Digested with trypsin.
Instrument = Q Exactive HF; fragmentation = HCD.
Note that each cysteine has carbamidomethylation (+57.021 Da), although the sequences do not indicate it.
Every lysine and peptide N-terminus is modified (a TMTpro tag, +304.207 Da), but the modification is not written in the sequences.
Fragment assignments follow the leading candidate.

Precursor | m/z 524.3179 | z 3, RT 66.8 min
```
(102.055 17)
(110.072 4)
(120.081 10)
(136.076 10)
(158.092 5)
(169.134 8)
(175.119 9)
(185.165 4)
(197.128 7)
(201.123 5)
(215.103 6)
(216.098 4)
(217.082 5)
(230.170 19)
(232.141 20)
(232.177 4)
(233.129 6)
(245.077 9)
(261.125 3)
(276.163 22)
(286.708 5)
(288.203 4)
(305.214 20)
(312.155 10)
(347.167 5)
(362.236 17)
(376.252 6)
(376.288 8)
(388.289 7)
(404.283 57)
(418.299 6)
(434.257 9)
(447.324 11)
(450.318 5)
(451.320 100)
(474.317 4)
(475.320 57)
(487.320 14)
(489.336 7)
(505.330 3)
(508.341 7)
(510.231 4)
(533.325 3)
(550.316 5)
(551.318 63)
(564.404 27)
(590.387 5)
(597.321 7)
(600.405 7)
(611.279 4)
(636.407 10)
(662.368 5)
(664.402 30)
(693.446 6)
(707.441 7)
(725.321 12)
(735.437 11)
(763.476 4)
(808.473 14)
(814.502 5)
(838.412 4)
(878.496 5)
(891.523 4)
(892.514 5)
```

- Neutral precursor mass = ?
  1569.932 Da; that is (m/z − 1.00728) times 3.

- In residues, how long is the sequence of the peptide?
  8 residues in total.

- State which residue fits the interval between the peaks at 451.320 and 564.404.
  The peaks are 113.084 apart, matching leucine or isoleucine (L/I) with residue mass 113.084.

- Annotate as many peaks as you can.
  102.055 (imm(E)); 215.103 (internal-VD); 217.082 (internal-DE-CO); 245.077 (internal-DE); 261.125 (internal-M[Oxidation]I); 305.214 (intact tag); 376.288 (a1+); 404.283 (b1+); 451.320 (y1+); 487.320 (b2-CH4SO+); 551.318 (b2+); 564.404 (y2+); 600.405 (b3-CH4SO+); 636.407 (a3+); 664.402 (b3+); 693.446 (y3+); 763.476 (b4+); 808.473 (y4+); 814.502 (b5-CH4SO+); 878.496 (b5+)

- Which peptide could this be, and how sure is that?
  VM[Oxidation]IVDEIK
Certainty: confident, 99%
Another precursor seems to contribute: GIPYLNTYDGR, charge 3, m/z 524.95; its peaks: 175.119 (y1+); 232.141 (y2+); 347.167 (y3+); 475.320 (b2+); 510.231 (y4+); 611.279 (y5+); 725.321 (y6+); 735.437 (b4+)